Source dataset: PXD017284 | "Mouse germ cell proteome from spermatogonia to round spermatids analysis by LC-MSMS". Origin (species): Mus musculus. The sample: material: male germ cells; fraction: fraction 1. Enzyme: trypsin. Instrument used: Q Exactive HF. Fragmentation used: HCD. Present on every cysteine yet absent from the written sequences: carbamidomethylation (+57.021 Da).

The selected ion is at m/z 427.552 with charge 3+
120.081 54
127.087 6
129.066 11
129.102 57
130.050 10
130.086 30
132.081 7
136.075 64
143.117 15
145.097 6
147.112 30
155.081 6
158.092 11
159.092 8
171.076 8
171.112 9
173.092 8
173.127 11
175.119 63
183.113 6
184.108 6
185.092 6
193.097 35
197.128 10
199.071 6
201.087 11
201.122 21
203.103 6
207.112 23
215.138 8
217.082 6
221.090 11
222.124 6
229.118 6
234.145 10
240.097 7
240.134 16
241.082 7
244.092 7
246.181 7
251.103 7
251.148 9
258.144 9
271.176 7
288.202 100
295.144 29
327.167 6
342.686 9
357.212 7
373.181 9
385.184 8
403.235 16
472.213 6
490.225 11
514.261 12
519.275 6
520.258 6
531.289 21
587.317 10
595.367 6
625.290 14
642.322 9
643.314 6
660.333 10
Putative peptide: EKYSLEQDIR
Confidence: 99%
Lower-ranked matches: none close
Modifications: none
Formula: C55H89N15O20
Calculated monoisotopic mass: 1279.6408 Da
Share of listed intensity explained: 37%
From protein: Epidermal growth factor receptor substrate 15-like 1 (Eps15l1, Q60902)
Taxon: Mus musculus
Stretches of unproven order: E1-K2, Y3-L5
Peak assignments:
136.075 Imm-Y
158.092 y1-17
175.119 y1
240.134 b2-18
258.144 b2
271.176 y2-17
288.202 y2
403.235 y3
490.225 b4-18
514.261 y4-17
531.289 y4
642.322 y5-18
643.314 y5-17
660.333 y5